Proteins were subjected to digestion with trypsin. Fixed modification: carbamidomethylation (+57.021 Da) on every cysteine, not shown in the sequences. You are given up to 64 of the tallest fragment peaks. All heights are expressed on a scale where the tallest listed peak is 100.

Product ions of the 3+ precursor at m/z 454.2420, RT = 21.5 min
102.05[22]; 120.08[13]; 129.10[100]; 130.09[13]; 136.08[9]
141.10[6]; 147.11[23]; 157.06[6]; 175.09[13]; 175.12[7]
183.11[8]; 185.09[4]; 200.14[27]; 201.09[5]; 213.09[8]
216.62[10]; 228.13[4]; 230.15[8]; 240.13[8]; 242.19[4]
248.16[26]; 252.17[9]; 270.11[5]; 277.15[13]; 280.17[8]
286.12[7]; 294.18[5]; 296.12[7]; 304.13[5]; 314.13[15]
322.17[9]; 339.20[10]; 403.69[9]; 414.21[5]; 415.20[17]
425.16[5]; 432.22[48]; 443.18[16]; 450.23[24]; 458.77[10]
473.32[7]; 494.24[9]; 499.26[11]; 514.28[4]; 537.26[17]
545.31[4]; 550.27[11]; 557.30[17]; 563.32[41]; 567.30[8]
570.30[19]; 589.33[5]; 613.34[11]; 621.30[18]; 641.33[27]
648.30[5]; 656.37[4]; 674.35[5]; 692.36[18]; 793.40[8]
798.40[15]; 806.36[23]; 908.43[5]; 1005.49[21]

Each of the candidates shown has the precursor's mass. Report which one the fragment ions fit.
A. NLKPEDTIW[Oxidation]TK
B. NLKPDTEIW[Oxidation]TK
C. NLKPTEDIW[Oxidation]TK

Selected: B, NLKPDTEIW[Oxidation]TK.

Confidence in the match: fairly high, 90%
Matched peaks:
129.10 → y1-H2O
130.09 → y1-NH3
147.11 → y1
200.14 → a2
216.62 → y3-H2O^2
228.13 → b2
230.15 → y2-H2O
248.16 → y2
296.12 → internal-PDT-H2O
314.13 → internal-PDT
339.20 → b3-NH3
432.22 → y3-H2O
443.18 → internal-PDTE
450.23 → y3
494.24 → y8-H2O^2
545.31 → y4-H2O
563.32 → y4
567.30 → y9^2
674.35 → y5-H2O
692.36 → y5
793.40 → y6
798.40 → b7
908.43 → y7
1005.49 → y8